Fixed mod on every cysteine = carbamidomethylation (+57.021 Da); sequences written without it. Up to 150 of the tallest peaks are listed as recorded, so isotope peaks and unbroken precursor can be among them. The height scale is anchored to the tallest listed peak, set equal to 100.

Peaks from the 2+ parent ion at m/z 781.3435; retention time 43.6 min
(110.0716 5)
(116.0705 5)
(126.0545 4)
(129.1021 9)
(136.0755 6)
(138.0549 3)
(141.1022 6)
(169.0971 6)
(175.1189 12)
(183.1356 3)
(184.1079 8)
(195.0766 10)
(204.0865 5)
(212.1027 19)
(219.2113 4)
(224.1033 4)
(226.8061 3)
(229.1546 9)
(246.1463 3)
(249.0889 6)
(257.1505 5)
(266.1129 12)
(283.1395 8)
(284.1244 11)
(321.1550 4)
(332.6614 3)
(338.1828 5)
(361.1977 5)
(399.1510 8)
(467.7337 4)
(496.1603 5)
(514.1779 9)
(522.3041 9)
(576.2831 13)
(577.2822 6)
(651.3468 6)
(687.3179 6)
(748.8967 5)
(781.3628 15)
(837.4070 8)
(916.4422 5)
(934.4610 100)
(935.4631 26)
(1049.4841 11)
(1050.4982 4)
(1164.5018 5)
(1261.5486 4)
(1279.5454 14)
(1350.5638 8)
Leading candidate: NPADDDPGEEALYR (prob. 0.99)
Modifications: none
Calculated mass: 1560.6692 Da
Share of listed intensity explained: 72%
Cleavages seen: 10 of 13
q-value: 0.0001
Precursor neutral mass: 1560.672 Da
Order not shown by the fragments: N1-P2, G8-E9, A11-L12
Ions assigned: 136.0755 -> imm Y, 141.1022 -> PA-CO internal, 169.0971 -> PA internal, 175.1189 -> y1, 184.1079 -> a2, 195.0766 -> b2-NH3, 212.1027 -> b2, 266.1129 -> b3-NH3, 283.1395 -> b3, 284.1244 -> PAD internal, 321.1550 -> y2-NH3, 338.1828 -> y2, 399.1510 -> PADD internal, 467.7337 -> y8++, 496.1603 -> b5-NH3, 514.1779 -> PADDD internal, 522.3041 -> y4, 651.3468 -> y5, 837.4070 -> y7, 916.4422 -> y8-H2O, 934.4610 -> y8, 935.4631 -> y8 M+1, 1049.4841 -> y9, 1164.5018 -> y10, 1261.5486 -> y11-H2O, 1279.5454 -> y11, 1350.5638 -> y12

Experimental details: Peptides were generated by digestion with trypsin. Tandem mass spectra were obtained on Q Exactive by means of HCD fragmentation.